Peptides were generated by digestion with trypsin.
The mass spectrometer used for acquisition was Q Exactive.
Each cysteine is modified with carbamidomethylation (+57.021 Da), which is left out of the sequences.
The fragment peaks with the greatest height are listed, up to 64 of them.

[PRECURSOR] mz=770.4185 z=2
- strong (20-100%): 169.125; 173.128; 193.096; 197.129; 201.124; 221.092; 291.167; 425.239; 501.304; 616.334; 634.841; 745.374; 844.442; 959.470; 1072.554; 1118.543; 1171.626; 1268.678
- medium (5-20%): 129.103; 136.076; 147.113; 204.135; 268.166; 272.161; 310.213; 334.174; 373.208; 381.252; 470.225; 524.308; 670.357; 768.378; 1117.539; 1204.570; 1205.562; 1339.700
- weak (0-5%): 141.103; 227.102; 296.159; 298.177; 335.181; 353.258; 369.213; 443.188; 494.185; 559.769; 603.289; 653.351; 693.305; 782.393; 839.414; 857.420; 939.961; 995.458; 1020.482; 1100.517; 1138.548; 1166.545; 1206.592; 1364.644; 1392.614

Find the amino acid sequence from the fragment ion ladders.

Precursor record: m/z 770.4185 | charge 2+ | neutral mass 1538.822 Da.

y ladder (C-terminus first), start = water + proton (19.018):
y1 147.113: +128.095 = K
y2 204.135: +57.022 = G
y3 291.167: +87.032 = S
y5 501.304: +210.137 = possibly L/I + P
y6 616.334: +115.030 = D
y7 745.374: +129.040 = E
y8 844.442: +99.068 = V
y9 959.470: +115.028 = D
y10 1072.554: +113.084 = L/I
y11 1171.626: +99.072 = V
y12 1268.678: +97.052 = P
Difference between MH+ and the last y ion: 271.15 = an unassigned stretch

b ions, from the N-terminus, starting at a proton (1.007):
b2 201.124: +200.117 = possibly L/I + S, or T + V
b3 272.161: +71.037 = A
b4 369.213: +97.052 = P

These steps get as far as <gap 200.117>APVLDVED<gap 210.137>SGK, leaving the gaps open. I and L are not distinguished.

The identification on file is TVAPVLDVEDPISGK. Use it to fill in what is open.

- TV: calculated 200.116, observed 200.117
- PI: calculated 210.137, observed 210.137
The peptide's calculated mass is 1538.819 Da.

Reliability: 99%
Matched peaks: 1072.554 -> y10, 501.304 -> y5, 201.124 -> b2, 173.128 -> a2, 959.470 -> y9, 197.129 -> internal PV, 1268.678 -> y12, 844.442 -> y8, 634.841 -> y12 2+, 745.374 -> y7, 291.167 -> y3, 1171.626 -> y11, 616.334 -> y6, 425.239 -> internal PVLD, 272.161 -> b3, 268.166 -> internal VAP, 310.213 -> internal PVL, 670.357 -> y13 2+, 147.113 -> y1, 524.308 -> internal PVLDV, 204.135 -> y2, 129.103 -> y1-H2O, 381.252 -> internal APVL, 653.351 -> internal PVLDVE, 369.213 -> b4, 298.177 -> internal PIS